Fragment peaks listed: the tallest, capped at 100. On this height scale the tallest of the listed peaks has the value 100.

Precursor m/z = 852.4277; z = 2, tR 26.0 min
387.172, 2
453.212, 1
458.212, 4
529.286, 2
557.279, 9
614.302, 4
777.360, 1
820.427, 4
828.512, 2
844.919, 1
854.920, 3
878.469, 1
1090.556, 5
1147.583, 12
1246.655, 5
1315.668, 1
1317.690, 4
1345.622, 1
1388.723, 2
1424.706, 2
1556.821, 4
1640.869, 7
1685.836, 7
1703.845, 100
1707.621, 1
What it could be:
* M(+15.99)PAAAVGPDVQVVYDR | 99%
PTMs: oxidation on M1
Calculated mass: 1702.8349 Da
Share of listed intensity explained: 86%
Bond coverage: 8 of 15
Observed mass: 1702.841 Da
Matched peaks: b4 (387.172), y3 (453.212), b5 (458.212), a6 (529.286), b6 (557.279), b7 (614.302), precursor-CH4SO^2+ (820.427), y7 (878.469), y9 (1090.556), y10 (1147.583), y11 (1246.655), y12 (1317.690), y13 (1388.723), y15 (1556.821), precursor (1703.845)

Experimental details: The sample was taken from Phytophthora nicotianae. Sample conditions: material: zoospore flagella membrane fraction; time: zoospore stage; medium: V8 liquid medium, then 2% water agar for 7 days, zoospores released in water; extract: membrane-enriched (Mem-PER), SDS-PAGE gel band in-gel tryptic digest. The digesting enzyme was trypsin. Acquisition was done on timsTOF Pro.